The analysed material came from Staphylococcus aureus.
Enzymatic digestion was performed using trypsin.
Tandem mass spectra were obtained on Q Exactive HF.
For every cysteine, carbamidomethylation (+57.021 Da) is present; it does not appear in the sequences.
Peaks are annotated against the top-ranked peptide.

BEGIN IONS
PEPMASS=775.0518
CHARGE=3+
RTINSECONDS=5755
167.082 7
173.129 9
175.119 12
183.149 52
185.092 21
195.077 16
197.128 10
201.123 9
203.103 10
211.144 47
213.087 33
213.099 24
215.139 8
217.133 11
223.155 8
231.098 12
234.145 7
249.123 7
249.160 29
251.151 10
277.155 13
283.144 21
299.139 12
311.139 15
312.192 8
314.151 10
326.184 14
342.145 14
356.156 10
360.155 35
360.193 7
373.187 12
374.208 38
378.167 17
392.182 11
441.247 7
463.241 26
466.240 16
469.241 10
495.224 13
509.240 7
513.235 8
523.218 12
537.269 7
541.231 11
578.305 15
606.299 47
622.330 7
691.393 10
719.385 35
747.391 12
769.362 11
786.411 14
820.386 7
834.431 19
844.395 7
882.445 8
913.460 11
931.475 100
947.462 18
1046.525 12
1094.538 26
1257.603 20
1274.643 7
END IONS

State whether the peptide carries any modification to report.
No modification to report.

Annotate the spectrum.
203.103,a(2)
213.087,b(2)-18
213.099,y(2)
231.098,b(2)
312.192,int. TPI
326.184,y(3)
356.156,int. PSGN
360.155,b(3)-18
374.208,int. PIY
378.167,b(3)
463.241,y(4)
466.240,y(9)^2
469.241,int. PSGNL
513.235,a(4)
523.218,b(4)-18
537.269,int. PIYY
541.231,b(4)
606.299,int. PSGNLH
747.391,y(7)
834.431,y(8)
913.460,y(9)-18
931.475,y(9)
1094.538,y(10)
1257.603,y(11)

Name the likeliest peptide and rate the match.
ETFYITTPIYYPSGNLHIGH - 99%

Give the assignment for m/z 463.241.
The peak at m/z 463.241 is the ion y(4), which here means the last 4 residues (HIGH), charge 1+.

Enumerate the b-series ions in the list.
b2, b3 and b4.